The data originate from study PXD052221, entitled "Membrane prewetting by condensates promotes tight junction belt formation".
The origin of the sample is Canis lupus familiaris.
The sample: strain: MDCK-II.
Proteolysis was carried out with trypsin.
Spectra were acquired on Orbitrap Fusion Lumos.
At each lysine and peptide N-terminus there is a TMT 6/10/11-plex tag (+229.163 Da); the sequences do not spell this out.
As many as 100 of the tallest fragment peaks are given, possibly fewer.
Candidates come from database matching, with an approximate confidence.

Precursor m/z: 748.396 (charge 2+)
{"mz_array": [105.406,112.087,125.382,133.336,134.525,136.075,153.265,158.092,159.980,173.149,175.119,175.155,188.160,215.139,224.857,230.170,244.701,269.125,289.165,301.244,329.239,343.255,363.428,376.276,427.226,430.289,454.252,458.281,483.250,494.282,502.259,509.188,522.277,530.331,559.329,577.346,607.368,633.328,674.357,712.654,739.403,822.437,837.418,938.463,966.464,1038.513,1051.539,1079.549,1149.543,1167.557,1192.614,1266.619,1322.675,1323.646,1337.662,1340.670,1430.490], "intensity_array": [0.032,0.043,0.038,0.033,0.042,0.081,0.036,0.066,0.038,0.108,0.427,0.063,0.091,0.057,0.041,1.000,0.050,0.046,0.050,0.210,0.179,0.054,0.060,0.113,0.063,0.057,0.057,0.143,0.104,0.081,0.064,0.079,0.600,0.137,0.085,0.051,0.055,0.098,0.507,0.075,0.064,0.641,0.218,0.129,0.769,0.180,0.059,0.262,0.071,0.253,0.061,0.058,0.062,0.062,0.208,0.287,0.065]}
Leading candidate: VETDYEILER
Chance of being right: 0.99
PTMs: only the fixed ones; Calculated monoisotopic mass: 1494.7769 Da; Bond coverage: 8 of 9; Species: Canis lupus; Precursor neutral mass: 1494.777 Da
Peak labels:
imm. R-NH3	112.087
imm. Y	136.075
y1-NH3	158.092
y1	175.119
whole tag	230.170
a1	301.244
b1	329.239
a2	430.289
b2	458.281
int ETDY	509.188
y4	530.331
b3	559.329
b4	674.357
y6	822.437
b5	837.418
a6	938.463
b6	966.464
y8	1038.513
b7	1079.549
y9-H2O	1149.543
y9	1167.557